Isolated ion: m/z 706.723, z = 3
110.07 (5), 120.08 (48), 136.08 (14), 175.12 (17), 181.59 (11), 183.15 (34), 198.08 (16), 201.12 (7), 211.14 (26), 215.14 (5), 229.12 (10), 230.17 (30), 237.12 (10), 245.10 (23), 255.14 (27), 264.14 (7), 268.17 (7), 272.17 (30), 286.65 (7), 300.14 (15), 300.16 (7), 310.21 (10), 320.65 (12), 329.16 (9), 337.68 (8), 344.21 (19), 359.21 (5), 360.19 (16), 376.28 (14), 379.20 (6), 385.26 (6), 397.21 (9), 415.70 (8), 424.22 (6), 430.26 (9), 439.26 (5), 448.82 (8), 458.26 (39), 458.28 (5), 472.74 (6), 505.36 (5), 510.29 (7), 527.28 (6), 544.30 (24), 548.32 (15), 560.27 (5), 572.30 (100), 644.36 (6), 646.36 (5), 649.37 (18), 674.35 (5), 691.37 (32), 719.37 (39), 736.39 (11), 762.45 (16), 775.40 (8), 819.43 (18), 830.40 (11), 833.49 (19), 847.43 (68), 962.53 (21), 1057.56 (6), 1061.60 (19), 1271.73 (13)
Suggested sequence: (+229.16)-NNNFQPLVEALTYIPR (near certain)
Share of listed intensity explained: 74%
Bond coverage: 14 of 15
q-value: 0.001
Observed mass: 2117.147 Da
Stretches of unproven order: P6-L7
Fragment matches: y1 +R at 175.12; y2 +P at 272.17; y3 +I at 385.26; y4 +Y at 548.32; y5 +T at 649.37; y6 +L at 762.45; y7 +A at 833.49; y8 +E at 962.53; y9 +V at 1061.60; y11 +PL at 1271.73; b1 +(+229.16)-N at 344.21; b2 +N at 458.26; b3 +N at 572.30; b4 +F at 719.37; b5 +Q at 847.43; b7 +PL at 1057.56; y2-NH3 at 255.14; b5-NH3 at 830.40; a2 at 430.26; a3 at 544.30; a4 at 691.37; a5 at 819.43; PL-CO internal at 183.15; VE-CO internal at 201.12; PL internal at 211.14; LT internal at 215.14; VE internal at 229.12; VEA internal at 300.16; PLV internal at 310.21; PLVE internal at 439.26; PLVEA internal at 510.29; immonium F at 120.08; immonium Y at 136.08; tag ion at 230.17

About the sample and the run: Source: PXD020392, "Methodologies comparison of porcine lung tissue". Sample source (organism): Sus scrofa domesticus. Conditions of this sample: material: lung tissue; tmt mix: control and hydrogen sulfide inhalation lung samples; fraction: fraction 4. The proteins had been digested by trypsin. MS2 spectra: HCD, acquired on Orbitrap Fusion Lumos.